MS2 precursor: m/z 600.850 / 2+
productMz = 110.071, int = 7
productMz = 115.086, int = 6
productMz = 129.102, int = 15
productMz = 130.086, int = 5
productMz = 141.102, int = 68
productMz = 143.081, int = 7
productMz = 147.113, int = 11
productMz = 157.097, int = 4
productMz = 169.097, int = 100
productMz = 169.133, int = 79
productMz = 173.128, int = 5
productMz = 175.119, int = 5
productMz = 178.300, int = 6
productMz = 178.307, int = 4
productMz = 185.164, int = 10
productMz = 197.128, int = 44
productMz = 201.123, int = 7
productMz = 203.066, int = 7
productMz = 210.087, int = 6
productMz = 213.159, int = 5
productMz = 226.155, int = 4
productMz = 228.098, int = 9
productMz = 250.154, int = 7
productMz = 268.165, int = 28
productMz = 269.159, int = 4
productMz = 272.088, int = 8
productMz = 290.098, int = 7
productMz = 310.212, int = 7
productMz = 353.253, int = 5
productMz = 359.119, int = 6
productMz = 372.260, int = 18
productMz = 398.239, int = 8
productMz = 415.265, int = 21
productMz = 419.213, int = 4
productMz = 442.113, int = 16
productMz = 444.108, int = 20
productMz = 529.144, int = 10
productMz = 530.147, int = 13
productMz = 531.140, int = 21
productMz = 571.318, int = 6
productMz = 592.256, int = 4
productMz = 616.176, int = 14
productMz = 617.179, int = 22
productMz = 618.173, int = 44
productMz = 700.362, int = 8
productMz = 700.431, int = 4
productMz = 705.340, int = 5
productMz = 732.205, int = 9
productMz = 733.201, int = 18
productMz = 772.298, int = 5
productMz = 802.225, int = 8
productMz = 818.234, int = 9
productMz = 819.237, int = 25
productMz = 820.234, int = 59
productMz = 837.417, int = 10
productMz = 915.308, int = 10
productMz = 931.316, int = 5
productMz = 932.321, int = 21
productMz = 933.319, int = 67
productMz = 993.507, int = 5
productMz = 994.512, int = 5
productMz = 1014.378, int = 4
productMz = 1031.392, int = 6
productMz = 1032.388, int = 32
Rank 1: none found

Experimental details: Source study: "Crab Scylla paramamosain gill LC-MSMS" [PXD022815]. organism=Scylla paramamosain. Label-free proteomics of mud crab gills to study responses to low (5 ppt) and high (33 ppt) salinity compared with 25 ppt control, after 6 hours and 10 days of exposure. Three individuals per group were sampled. Digestion was done with trypsin. Peptides were fragmented with HCD and the spectra were recorded on Orbitrap Fusion Lumos.